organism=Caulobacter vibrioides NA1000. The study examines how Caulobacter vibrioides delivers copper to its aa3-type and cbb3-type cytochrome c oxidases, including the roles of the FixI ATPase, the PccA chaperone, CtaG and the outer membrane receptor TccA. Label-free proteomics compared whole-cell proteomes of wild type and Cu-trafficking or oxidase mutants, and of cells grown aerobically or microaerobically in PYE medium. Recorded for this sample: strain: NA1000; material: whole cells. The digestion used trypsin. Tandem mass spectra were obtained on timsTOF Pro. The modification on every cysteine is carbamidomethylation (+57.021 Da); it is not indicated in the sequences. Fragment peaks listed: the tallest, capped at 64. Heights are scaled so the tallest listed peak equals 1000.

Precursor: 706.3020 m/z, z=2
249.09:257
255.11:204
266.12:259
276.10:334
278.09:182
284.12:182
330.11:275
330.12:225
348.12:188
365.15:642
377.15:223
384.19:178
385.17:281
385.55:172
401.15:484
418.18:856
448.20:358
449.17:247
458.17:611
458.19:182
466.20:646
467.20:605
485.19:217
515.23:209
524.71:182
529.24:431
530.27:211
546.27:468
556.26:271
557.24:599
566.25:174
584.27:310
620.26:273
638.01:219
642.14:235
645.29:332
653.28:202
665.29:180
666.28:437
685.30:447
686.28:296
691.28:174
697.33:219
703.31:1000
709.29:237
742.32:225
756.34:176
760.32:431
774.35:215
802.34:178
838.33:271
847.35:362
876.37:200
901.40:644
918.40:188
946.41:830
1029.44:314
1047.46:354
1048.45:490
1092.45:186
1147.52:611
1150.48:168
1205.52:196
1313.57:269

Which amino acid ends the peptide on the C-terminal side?
A = alanine.

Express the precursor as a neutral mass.
1410.589 Da = 2 × (m/z − 1.00728).

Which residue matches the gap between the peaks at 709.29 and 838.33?
Measured gap 129.04 versus residue mass 129.04: a match to glutamate (E).

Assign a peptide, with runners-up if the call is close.
1) QAAM[+15.9949]GVEGWTM[+15.9949]QA (confidence 0.99)

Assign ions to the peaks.
276.10 = M[+15.9949]Q internal, 348.12 = y3-NH3, 365.15 = y3, 377.15 = TM[+15.9949]Q internal, 401.15 = b4-NH3, 418.18 = b4, 449.17 = y4-NH3, 458.17 = b5-NH3, 466.20 = y4, 556.26 = b6-H2O, 557.24 = b6-NH3, 685.30 = b7-H2O, 686.28 = b7-NH3, 691.28 = y6-H2O, 703.31 = b7, 709.29 = y6, 742.32 = b8-H2O, 760.32 = b8, 774.35 = y7-CH4SO, 838.33 = y7, 946.41 = b9, 1029.44 = b10-H2O, 1047.46 = b10

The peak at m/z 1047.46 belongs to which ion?
Identity of m/z 1047.46: b10 - the first 10 residues (QAAMGVEGWT), charge 1+.

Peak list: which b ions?
b4, b7, b8, b9 and b10.